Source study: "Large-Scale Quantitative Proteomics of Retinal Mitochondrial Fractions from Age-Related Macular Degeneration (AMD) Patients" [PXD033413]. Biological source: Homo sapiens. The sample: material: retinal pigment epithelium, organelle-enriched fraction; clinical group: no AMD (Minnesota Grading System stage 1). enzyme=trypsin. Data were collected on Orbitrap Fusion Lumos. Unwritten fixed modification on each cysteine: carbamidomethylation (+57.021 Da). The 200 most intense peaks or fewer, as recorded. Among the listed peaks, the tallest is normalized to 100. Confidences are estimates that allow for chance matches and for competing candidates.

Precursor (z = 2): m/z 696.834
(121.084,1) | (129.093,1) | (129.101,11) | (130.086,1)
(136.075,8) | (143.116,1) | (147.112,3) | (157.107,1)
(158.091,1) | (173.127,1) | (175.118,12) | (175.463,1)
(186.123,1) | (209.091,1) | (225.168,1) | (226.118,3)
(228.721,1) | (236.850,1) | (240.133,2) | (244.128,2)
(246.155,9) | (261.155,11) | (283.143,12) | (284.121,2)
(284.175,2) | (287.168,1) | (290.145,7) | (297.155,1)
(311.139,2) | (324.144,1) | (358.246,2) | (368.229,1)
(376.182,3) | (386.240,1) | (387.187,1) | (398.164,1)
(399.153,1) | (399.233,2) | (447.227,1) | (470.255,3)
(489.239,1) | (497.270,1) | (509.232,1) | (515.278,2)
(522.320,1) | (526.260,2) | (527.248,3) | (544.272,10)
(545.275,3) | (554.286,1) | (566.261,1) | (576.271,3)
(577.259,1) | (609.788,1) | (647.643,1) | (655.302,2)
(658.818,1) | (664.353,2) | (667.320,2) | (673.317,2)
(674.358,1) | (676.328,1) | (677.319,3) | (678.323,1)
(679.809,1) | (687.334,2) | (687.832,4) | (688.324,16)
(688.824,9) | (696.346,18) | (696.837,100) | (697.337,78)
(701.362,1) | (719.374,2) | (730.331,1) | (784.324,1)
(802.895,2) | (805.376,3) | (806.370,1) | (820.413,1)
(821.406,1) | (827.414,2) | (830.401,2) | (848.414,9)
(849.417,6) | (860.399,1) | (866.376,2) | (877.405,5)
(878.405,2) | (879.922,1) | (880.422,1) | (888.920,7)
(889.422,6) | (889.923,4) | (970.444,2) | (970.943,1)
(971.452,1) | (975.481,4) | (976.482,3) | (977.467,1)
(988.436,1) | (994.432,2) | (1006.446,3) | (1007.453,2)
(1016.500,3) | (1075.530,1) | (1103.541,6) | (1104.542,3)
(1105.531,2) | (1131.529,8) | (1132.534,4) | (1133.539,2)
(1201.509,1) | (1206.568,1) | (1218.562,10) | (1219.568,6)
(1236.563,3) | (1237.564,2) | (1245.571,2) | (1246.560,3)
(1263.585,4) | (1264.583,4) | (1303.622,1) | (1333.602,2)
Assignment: RIEQHYFEDR
Reliability: 0.99
Lower-ranked matches: n/a
Modifications: none
Formula: C61H89N19O19
Theoretical neutral mass: 1391.6582 Da
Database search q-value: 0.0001
From protein: Metaxin-2 (MTX2, O75431)
Protein positions: 248-257
Order not shown by the fragments: I2-E3, F7-E8
Fragment assignments: 136.075 -> immonium Y | 157.107 -> y1-H2O | 158.091 -> y1-NH3 | 175.118 -> y1 | 290.145 -> y2 | 399.233 -> b3 | 566.261 -> y4 | 609.788 -> b9++ | 664.353 -> b5 | 687.832 -> prec-H2O++ | 688.324 -> prec-NH3++ | 688.824 -> prec-NH3++ isotope | 696.837 -> prec++ | 697.337 -> prec++ isotope | 827.414 -> b6 | 866.376 -> y6 | 994.432 -> y7 | 1075.530 -> a8 | 1103.541 -> b8 | 1104.542 -> b8 isotope | 1201.509 -> b9-NH3 | 1218.562 -> b9 | 1219.568 -> b9 isotope | 1236.563 -> y9 | 1237.564 -> y9 isotope